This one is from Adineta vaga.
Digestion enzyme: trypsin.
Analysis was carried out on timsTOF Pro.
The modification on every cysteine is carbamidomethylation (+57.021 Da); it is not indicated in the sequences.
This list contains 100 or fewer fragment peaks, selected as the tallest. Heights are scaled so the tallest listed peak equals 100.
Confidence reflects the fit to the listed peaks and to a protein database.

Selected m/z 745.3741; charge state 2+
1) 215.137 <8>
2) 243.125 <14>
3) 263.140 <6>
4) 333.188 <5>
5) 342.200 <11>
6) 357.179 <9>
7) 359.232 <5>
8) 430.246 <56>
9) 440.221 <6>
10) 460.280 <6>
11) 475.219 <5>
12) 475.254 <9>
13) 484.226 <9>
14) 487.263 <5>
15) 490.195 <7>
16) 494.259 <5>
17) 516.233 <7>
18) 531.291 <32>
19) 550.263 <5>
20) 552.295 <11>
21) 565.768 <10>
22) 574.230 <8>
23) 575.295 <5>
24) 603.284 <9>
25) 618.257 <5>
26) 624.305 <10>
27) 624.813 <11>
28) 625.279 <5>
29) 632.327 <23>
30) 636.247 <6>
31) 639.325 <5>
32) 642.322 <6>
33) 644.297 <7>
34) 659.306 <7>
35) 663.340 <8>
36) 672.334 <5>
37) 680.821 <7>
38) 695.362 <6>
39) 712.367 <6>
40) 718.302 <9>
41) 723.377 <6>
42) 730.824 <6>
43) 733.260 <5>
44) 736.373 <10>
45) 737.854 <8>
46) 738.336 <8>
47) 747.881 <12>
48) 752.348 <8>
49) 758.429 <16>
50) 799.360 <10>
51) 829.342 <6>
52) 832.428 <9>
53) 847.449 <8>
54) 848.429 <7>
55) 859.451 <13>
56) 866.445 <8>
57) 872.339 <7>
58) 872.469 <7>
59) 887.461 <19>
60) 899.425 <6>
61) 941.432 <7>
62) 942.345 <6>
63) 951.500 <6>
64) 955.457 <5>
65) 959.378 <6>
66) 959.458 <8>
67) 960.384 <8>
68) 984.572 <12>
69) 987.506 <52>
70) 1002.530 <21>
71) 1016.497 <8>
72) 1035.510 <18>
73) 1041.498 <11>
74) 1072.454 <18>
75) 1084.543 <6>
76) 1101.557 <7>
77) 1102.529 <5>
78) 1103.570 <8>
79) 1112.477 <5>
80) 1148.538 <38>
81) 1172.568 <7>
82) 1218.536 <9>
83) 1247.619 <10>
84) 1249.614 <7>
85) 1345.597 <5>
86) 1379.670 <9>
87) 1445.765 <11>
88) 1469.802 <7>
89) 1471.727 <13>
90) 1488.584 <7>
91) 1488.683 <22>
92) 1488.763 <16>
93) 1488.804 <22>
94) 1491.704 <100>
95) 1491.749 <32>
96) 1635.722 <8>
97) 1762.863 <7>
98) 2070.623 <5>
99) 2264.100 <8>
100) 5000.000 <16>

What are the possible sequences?
EIVCTENLTPWK
Assignment confidence: 0.99

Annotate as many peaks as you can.
215.137 is a2; 333.188 is y2; 342.200 is b3; 357.179 is internal ENL; 430.246 is y3; 484.226 is b4-H2O; 490.195 is internal VCTE; 531.291 is y4; 565.768 is y9-H2O²⁺; 603.284 is b5; 624.305 is y10²⁺; 672.334 is y11-NH3²⁺; 736.373 is precursor-H2O²⁺; 758.429 is y6; 829.342 is b7-NH3; 887.461 is y7; 941.432 is b8-H2O; 959.458 is b8; 1148.538 is y9; 1247.619 is y10